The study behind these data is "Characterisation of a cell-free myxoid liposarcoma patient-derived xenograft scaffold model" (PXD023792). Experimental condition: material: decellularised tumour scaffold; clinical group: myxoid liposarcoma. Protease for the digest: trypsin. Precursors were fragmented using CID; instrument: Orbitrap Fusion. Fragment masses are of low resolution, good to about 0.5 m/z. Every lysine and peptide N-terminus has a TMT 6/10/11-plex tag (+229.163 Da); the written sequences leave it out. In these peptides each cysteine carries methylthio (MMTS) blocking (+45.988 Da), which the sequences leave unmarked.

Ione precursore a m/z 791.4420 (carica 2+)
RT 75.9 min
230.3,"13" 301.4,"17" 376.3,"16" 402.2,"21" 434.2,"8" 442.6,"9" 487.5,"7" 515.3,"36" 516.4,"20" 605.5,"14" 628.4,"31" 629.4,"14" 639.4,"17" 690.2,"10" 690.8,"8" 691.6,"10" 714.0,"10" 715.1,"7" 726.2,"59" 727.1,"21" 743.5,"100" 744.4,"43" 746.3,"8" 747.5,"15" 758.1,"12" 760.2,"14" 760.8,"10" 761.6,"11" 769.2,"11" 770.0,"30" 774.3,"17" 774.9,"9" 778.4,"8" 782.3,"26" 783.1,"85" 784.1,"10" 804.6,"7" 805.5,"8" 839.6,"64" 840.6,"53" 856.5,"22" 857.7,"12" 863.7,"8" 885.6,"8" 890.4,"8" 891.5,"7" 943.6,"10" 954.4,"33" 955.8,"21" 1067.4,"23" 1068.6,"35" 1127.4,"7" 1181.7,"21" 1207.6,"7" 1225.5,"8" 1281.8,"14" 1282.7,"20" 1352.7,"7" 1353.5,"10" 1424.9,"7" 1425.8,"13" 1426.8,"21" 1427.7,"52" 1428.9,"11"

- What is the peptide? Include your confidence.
  ATILDLSCNK, 99%

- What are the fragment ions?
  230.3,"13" [?] 301.4,"17" [?] 376.3,"16" [y(1)] 402.2,"21" [b(2)] 434.2,"8" [?] 442.6,"9" [?] 487.5,"7" [?] 515.3,"36" [b(3)] 516.4,"20" [?] 605.5,"14" [?] 628.4,"31" [b(4)] 629.4,"14" [b(4) M+1] 639.4,"17" [y(3)] 690.2,"10" [?] 690.8,"8" [?] 691.6,"10" [?] 714.0,"10" [?] 715.1,"7" [?] 726.2,"59" [y(4)] 727.1,"21" [y(4) M+1] 743.5,"100" [b(5)] 744.4,"43" [b(5) M+1] 746.3,"8" [?] 747.5,"15" [?] 758.1,"12" [?] 760.2,"14" [?] 760.8,"10" [?] 761.6,"11" [?] 769.2,"11" [?] 770.0,"30" [?] 774.3,"17" [?] 774.9,"9" [?] 778.4,"8" [?] 782.3,"26" [prec-18(2+)] 783.1,"85" [?] 784.1,"10" [?] 804.6,"7" [?] 805.5,"8" [?] 839.6,"64" [y(5)] 840.6,"53" [?] 856.5,"22" [b(6)] 857.7,"12" [?] 863.7,"8" [?] 885.6,"8" [?] 890.4,"8" [?] 891.5,"7" [?] 943.6,"10" [b(7)] 954.4,"33" [y(6)] 955.8,"21" [?] 1067.4,"23" [y(7)] 1068.6,"35" [?] 1127.4,"7" [?] 1181.7,"21" [?] 1207.6,"7" [?] 1225.5,"8" [?] 1281.8,"14" [y(9)] 1282.7,"20" [?] 1352.7,"7" [?] 1353.5,"10" [?] 1424.9,"7" [?] 1425.8,"13" [?] 1426.8,"21" [?] 1427.7,"52" [?] 1428.9,"11" [?]

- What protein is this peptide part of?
  Leucine-rich repeat-containing protein 59 (LRRC59, Q96AG4), residues 41 to 50.